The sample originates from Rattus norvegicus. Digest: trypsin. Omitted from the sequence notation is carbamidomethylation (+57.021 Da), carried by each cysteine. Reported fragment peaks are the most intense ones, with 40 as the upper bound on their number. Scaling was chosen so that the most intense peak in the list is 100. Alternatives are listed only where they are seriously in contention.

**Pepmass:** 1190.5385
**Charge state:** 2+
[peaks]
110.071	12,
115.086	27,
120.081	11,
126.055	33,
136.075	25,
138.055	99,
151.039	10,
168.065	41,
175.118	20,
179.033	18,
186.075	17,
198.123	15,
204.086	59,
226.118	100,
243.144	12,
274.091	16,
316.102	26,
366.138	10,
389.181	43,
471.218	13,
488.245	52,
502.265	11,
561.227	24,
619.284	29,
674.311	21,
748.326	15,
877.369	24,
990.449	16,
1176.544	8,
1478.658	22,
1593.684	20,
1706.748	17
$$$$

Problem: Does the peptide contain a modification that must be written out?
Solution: No, none to report.

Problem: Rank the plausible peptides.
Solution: GDPQYLLDSNTWIEEMPSER
P(correct): 99%

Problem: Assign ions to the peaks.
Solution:
136.08,Y immonium
175.12,y_1
389.18,internal PQY
471.22,y_4-NH3
488.25,y_4
502.27,internal PQYL
561.23,b_5
619.28,y_5
674.31,b_6
748.33,y_6
877.37,y_7
990.45,y_8
1176.54,y_9
1478.66,y_12
1593.68,y_13
1706.75,y_14

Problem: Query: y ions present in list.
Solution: y1, y4, y5, y6, y7, y8, y9, y12, y13 and y14.

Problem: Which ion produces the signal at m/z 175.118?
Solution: m/z 175.118 is due to y_1, that is, the last residue (R), charge 1+.